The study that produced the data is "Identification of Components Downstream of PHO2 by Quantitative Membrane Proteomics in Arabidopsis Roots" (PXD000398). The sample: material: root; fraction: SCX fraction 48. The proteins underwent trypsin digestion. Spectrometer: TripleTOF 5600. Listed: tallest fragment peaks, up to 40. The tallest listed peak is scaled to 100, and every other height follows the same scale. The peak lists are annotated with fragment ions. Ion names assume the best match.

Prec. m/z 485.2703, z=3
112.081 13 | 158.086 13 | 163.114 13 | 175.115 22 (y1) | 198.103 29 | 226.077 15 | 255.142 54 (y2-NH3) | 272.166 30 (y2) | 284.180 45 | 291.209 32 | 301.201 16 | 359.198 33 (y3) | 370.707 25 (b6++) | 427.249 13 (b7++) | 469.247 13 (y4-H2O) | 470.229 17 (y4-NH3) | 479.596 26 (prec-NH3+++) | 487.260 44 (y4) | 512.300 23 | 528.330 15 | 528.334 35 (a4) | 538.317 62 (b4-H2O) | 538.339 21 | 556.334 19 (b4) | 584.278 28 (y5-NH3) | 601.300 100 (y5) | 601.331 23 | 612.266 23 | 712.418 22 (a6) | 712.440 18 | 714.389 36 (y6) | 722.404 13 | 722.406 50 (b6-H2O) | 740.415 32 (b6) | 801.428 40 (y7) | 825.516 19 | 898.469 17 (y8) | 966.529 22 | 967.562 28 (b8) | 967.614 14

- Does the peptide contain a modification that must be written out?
  Yes, the following: an iTRAQ 4-plex tag on the N-terminus.

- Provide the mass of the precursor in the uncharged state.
  The neutral mass is 1452.789 Da, from (m/z − 1.00728) × 3.

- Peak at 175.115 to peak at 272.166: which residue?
  The residue mass of proline (P) is 97.053, which matches the gap of 97.051.

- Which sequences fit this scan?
  1. (itraq4)-RPGTPSLNQSPR, 0.99

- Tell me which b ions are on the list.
  b4, b6, b7 and b8.

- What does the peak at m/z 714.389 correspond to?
  Ion: y6. m/z: 714.389. Corresponds to the last 6 residues (LNQSPR), charge 1+.

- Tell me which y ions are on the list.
  y1, y2, y3, y4, y5, y6, y7 and y8.

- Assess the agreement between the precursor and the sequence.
  -1.9 ppm, based on a calculated m/z of 485.2712.